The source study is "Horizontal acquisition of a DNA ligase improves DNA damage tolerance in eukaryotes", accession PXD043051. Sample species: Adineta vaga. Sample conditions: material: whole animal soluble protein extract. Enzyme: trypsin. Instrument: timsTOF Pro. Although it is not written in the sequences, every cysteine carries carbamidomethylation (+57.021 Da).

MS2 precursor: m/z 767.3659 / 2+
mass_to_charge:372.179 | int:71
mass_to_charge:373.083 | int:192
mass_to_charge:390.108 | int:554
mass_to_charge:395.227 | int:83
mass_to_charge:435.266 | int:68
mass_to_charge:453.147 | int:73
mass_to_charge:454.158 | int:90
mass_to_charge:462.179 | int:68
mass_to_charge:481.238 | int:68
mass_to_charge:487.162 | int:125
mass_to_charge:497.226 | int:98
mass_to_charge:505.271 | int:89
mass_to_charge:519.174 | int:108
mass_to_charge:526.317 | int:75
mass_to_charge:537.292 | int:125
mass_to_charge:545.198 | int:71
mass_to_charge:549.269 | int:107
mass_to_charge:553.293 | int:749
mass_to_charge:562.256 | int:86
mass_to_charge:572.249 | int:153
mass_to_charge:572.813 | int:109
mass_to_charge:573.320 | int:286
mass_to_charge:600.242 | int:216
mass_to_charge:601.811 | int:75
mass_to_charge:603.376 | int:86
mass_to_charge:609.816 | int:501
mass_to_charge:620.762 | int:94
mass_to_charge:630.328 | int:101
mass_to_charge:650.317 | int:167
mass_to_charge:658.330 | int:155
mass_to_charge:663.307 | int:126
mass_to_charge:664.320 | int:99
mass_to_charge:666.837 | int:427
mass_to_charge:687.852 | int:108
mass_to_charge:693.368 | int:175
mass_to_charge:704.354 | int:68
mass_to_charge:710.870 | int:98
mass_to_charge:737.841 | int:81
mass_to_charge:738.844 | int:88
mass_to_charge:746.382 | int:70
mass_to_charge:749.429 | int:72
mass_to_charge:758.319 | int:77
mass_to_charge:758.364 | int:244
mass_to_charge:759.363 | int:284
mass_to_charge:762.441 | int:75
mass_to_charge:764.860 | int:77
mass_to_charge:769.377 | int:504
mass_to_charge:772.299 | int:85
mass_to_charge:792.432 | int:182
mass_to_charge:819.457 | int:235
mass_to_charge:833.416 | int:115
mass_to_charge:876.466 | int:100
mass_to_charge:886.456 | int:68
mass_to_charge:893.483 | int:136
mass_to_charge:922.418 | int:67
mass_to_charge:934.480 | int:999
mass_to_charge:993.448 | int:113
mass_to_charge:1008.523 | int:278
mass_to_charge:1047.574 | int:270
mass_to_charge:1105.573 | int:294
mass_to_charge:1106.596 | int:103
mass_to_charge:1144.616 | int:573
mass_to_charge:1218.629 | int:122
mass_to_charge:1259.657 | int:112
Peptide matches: {"CNDPIN[+0.9840]GTQVTVSK": 0.90}
Molecular formula: C62H104N18O25S
Monoisotopic mass: 1532.7141 Da
Error: +2.1 ppm
Explained intensity: 36%
Bond coverage: 6 of 13
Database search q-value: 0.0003
Precursor neutral mass: 1532.717 Da
Order not fixed by the main ion series: C1-N2, T8-K14
Annotated peaks:
m/z 934.480: y9
m/z 1144.616: y11
m/z 390.108: b3
m/z 1047.574: y10
m/z 758.364: precursor-H2O++
m/z 819.457: y8
m/z 600.242: b5
m/z 373.083: b3-NH3
m/z 572.249: a5
m/z 487.162: b4
m/z 1259.657: y12
m/z 572.813: y11++
m/z 630.328: y12++
m/z 772.299: b7
m/z 762.441: y7